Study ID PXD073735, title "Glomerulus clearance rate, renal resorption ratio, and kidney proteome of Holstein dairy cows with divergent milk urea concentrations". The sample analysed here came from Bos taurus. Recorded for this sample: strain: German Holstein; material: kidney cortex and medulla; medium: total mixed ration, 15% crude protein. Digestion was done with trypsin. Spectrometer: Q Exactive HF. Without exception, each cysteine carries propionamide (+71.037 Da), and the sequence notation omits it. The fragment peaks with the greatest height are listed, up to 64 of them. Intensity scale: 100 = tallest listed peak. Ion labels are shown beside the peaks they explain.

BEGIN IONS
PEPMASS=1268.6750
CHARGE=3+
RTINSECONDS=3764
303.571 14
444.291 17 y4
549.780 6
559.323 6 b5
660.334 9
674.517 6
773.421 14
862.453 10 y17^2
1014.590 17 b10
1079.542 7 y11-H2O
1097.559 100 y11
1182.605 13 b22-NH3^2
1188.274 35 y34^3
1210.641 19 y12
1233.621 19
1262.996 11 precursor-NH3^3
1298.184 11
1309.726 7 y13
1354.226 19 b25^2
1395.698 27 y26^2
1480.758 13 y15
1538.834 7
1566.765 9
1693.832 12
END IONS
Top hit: IKPGYLGTAIPHYDVQVIDDKGNVLPPGTEGDVGIR
Assignment confidence: possible